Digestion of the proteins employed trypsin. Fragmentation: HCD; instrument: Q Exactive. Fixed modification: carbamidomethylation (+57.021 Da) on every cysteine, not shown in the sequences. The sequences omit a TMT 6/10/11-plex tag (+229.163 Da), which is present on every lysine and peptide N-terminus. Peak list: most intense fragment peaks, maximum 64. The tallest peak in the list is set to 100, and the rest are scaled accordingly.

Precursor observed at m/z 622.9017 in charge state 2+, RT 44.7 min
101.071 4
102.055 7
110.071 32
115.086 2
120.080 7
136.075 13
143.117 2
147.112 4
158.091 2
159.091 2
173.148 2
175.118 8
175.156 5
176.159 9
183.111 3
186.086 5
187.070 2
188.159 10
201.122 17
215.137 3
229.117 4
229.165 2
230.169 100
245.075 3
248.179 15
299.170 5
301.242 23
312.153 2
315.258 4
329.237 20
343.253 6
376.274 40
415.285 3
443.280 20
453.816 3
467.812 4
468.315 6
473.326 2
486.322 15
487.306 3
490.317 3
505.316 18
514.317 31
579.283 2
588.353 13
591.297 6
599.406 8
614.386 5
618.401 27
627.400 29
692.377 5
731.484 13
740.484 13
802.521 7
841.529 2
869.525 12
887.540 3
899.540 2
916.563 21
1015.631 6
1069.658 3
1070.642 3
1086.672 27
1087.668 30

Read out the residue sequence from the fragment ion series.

Converting the precursor at m/z 622.9017 (2+) to neutral mass gives 1243.789 Da.

Beginning at water plus a proton (19.018), read the y ions from the C-terminus:
y1 376.274: +357.256 = K(+229.16)
y2 505.316: +129.042 = E
y3 618.401: +113.085 = L/I
y4 731.484: +113.083 = L/I
y5 802.521: +71.037 = A
y6 916.563: +114.042 = N
What remains between the final y ion and the whole peptide (MH+)? 328.23 = V with the terminal +229.16

Reading the b ions from the N-terminus, with a proton (1.007) as the start:
b1 329.237: +328.230 = V with the terminal +229.16
b2 443.280: +114.043 = N
b3 514.317: +71.037 = A
b4 627.400: +113.083 = L/I
b5 740.484: +113.084 = L/I
b6 869.525: +129.041 = E
Subtract the last b ion from the whole peptide (MH+, less water): 357.26 = K(+229.16)

The peptide that matches is VNAILEK, with a calculated mass of 1243.791 Da. These steps cannot tell L from I.

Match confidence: near certain, 99%
Annotated peaks: 230.169 cleaved tag, 376.274 y_1, 514.317 b_3, 627.400 b_4, 618.401 y_3, 301.242 a_1, 916.563 y_6, 443.280 b_2, 329.237 b_1, 505.316 y_2, 486.322 a_3, 740.484 b_5, 731.484 y_4, 869.525 b_6, 599.406 a_4, 102.055 Imm-E, 802.521 y_5, 614.386 precursor-17(2+), 299.170 internal NAI, 186.086 internal NA, 487.306 y_2-18, 415.285 a_2, 899.540 y_6-17, 158.091 internal NA-28, 841.529 a_6